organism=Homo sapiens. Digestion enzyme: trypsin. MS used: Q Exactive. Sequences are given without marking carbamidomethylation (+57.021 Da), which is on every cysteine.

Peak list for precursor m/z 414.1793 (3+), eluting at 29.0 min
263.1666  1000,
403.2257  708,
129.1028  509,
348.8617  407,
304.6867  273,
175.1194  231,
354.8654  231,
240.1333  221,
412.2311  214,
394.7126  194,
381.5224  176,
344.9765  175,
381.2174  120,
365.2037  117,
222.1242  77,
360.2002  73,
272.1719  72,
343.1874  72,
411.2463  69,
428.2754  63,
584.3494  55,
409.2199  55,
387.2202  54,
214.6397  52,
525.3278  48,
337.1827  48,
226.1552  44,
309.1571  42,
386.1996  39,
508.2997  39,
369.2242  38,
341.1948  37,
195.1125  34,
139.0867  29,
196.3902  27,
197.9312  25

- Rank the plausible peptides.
  (pyro)-QKS(ph)QT(ph)PPRR (99%)

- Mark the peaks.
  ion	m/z
y1	175.1194
PP internal	195.1125
y3^2	214.6397
b2-18	222.1242
b2	240.1333
y4^2	263.1666
y5-98^2	304.6867
b3-98	309.1571
prec-98^3	381.5224
y3-17	411.2463
y3	428.2754
y4-17	508.2997
y4	525.3278

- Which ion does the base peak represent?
  m/z 263.1666 corresponds to y4^2, i.e. the last 4 residues (PPRR), charge 2+.

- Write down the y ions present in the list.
  y1, y3 and y4.